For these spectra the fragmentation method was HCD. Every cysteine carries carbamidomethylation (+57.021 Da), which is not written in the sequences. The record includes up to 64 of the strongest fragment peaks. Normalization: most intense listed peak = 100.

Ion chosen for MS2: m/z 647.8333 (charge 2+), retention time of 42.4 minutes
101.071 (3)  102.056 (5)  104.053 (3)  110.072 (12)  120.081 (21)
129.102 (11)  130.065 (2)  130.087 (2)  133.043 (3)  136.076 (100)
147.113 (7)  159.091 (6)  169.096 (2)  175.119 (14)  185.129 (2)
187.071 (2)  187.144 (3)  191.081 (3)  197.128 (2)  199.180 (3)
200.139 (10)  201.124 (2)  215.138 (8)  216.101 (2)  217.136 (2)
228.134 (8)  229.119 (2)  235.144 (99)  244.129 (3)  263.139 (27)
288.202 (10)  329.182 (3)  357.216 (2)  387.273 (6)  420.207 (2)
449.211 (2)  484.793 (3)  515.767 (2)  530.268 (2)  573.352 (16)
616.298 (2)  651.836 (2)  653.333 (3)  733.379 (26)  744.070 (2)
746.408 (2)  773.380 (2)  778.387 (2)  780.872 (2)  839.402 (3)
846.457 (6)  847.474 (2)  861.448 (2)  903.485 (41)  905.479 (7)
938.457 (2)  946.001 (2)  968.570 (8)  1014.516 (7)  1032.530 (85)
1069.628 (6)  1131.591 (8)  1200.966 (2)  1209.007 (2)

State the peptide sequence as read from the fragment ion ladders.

Charge 2+ and m/z 647.8333 put the neutral mass of the precursor at 1293.652 Da.

y series from the C-terminal end, starting value H2O + H+ (19.018):
y1 175.119: +156.101 = R
y2 288.202: +113.083 = L/I
y3 387.273: +99.071 = V
y4 573.352: +186.079 = W
y5 733.379: +160.027 = C(+57.02)
y6 846.457: +113.078 = L/I
y7 903.485: +57.028 = G
y8 1032.530: +129.045 = E
y9 1131.591: +99.061 = V
Final y -> MH+: 163.07 = Y

This spectrum was matched to YVEGLCWVLR, which has a computed mass of 1293.654 Da. Telling L from I takes more than these masses.

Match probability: 0.99
Ions assigned: immonium Y at 136.076 | a2+ at 235.144 | y8+ at 1032.530 | y7+ at 903.485 | b2+ at 263.139 | y5+ at 733.379 | y4+ at 573.352 | y1+ at 175.119 | y2+ at 288.202 | y9+ at 1131.591 | y8-H2O+ at 1014.516 | y3+ at 387.273 | y6+ at 846.457 | immonium W at 159.091 | immonium E at 102.056 | immonium C(cam) at 133.043 | int. VE-CO at 201.124 | int. VE at 229.119 | int. EG at 187.071